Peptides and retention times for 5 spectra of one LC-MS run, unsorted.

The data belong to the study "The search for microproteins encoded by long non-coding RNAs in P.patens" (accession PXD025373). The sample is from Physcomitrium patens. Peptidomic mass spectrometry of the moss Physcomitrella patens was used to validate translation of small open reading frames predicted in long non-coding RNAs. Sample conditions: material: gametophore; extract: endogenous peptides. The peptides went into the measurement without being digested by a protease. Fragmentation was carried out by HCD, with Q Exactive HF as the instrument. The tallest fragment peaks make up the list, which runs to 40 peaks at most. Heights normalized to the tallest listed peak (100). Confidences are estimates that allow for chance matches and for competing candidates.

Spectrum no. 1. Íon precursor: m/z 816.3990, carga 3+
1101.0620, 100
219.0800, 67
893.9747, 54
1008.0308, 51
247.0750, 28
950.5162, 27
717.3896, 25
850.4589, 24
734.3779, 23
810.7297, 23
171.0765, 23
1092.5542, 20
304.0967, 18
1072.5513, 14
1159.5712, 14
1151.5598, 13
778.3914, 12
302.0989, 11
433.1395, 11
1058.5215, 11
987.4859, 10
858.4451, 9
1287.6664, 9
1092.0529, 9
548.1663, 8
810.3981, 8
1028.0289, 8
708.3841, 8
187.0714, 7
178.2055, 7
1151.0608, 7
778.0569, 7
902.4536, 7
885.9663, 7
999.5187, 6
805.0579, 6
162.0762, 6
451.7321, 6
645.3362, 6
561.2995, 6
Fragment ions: internal-GE = 187.07, a2 = 219.08, b2 = 247.08, internal-GED = 302.10, b3 = 304.10, b4 = 433.14, b5 = 548.17, y5 = 645.34, y12++ = 708.38, y20+++ = 734.38, y21+++ = 778.06, y21+++ isotope = 778.39, prec-H2O+++ = 810.40, prec-NH3+++ = 810.73, y15++ = 850.46, y7 = 858.45, y16++ = 893.97, y17++ = 950.52, y8 = 987.49, y18-NH3++ = 999.52, y18++ = 1008.03, y9 = 1058.52, y19++ = 1072.55, y20-H2O++ = 1092.05, y20-NH3++ = 1092.55, y20++ = 1101.06, b21++ = 1151.06, b21++ isotope = 1151.56, y10 = 1159.57, y11 = 1287.67
Candidate: DMGEDLSANVKKTAENVRDNLQ, probability 99%
Eluted at 56.5 min

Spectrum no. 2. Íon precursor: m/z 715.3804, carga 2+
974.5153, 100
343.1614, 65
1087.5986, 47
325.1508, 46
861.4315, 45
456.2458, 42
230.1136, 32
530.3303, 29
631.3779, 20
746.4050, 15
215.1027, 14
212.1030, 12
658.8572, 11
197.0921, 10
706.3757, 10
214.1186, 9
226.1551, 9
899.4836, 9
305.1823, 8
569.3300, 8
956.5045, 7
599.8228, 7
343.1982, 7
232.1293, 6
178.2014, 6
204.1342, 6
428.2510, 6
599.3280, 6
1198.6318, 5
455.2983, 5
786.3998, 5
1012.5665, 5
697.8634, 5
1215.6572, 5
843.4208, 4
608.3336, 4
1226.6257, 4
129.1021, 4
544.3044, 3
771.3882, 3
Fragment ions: b2-H2O = 197.09, y2 = 204.13, internal-TQ-H2O = 212.10, b2 = 215.10, internal-PK = 226.16, internal-TQ = 230.11, y3 = 305.18, b3-H2O = 325.15, b3 = 343.16, internal-TQI = 343.20, a4 = 428.25, internal-PKTK = 455.30, b4 = 456.25, y5 = 530.33, y10++ = 544.30, b5 = 569.33, y11-H2O++ = 599.33, y11-NH3++ = 599.82, y11++ = 608.33, y6 = 631.38, y12++ = 658.86, prec-H2O++ = 706.38, y7 = 746.41, y8-H2O = 843.42, y8 = 861.43, y9-H2O = 956.50, y9 = 974.52, y10 = 1087.60, y11-NH3 = 1198.63, y11 = 1215.66, b11 = 1226.63
Candidate: (ac)-ATQIIDDTPKTKG, probability 99%
Eluted at 35.6 min

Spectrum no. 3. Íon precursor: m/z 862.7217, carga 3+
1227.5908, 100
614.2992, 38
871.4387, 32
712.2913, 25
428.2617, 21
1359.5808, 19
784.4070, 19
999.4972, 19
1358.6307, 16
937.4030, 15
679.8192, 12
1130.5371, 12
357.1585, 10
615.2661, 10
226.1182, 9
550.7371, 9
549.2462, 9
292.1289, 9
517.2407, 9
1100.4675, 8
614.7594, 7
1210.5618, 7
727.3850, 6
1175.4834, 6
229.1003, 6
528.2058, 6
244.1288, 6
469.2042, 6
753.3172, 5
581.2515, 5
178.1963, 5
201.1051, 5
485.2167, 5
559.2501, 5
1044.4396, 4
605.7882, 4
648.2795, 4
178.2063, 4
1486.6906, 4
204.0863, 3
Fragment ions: internal-MP-CO = 201.11, internal-PQ = 226.12, internal-MP = 229.10, internal-QY = 292.13, internal-MPQ = 357.16, y4 = 428.26, b8++ = 469.20, internal-PQYQ = 517.24, internal-HQMM = 528.21, b9++ = 550.74, b5 = 581.25, y12-NH3++ = 605.79, y12++ = 614.30, internal-PQYQM = 648.28, y13++ = 679.82, b6 = 712.29, y7 = 727.39, y8 = 784.41, y9 = 871.44, b8 = 937.40, y10 = 999.50, b9 = 1100.47, y11 = 1130.54, y12-NH3 = 1210.56, y12 = 1227.59, y13 = 1358.63, y14 = 1486.69
Candidate: SPHQMMPQYQMPMQSGGNQPRGV, probability 99%
Eluted at 44.4 min

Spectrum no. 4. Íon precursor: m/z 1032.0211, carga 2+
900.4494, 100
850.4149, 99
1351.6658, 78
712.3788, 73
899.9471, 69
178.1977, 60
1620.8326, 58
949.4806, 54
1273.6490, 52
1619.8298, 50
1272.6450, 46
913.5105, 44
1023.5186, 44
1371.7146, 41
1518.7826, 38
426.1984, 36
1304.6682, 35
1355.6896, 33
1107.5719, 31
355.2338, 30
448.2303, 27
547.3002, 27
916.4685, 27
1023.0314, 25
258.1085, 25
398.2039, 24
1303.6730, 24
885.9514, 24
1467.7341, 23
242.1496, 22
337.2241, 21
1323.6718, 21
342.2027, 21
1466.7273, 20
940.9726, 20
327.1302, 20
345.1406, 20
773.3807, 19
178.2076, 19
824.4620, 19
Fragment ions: b3 = 258.11, b4-H2O = 327.13, b4 = 345.14, b5-H2O = 426.20, internal-PHNV = 448.23, internal-PHNVV = 547.30, y6 = 712.38, b8-H2O = 773.38, b16++ = 850.41, b17++ = 899.95, b17++ isotope = 900.45, y8 = 916.47, b18-NH3++ = 940.97, b18++ = 949.48, y11 = 1272.65, y11 isotope = 1273.65, a13 = 1323.67, b13 = 1351.67, y12 = 1371.71, y13 = 1518.78, y14 = 1619.83, y14 isotope = 1620.83
Candidate: AGESVTFVNNKGFPHNVVF, probability 99%
Eluted at 58.7 min

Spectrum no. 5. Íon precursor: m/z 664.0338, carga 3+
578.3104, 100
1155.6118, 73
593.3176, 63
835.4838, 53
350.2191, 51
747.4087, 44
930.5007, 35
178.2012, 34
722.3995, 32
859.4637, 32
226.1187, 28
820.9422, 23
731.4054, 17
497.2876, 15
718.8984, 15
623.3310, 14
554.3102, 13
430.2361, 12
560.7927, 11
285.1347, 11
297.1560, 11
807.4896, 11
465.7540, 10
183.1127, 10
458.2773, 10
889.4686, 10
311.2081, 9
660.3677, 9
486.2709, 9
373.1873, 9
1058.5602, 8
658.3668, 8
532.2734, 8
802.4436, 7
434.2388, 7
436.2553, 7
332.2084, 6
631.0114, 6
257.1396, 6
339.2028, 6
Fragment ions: internal-PQ = 226.12, internal-HF-CO = 257.14, internal-HF = 285.13, internal-PQA = 297.16, b3-H2O = 332.21, internal-IPQ = 339.20, b3 = 350.22, internal-FGPA = 373.19, y8++ = 430.24, y9++ = 465.75, b4 = 497.29, y4 = 532.27, b5 = 554.31, y11++ = 578.31, y17+++ = 593.32, y18+++ = 631.01, y5 = 660.37, y14++ = 718.90, b7 = 722.40, y6 = 731.41, y15++ = 747.41, y7 = 802.44, a8 = 807.49, y16++ = 820.94, b8 = 835.48, y8 = 859.46, y17++ = 889.47, y9 = 930.50, y10 = 1058.56, y11 = 1155.61
Candidate: VLHFGPAIPQAGAAKERLD, probability 99%
Eluted at 44.5 min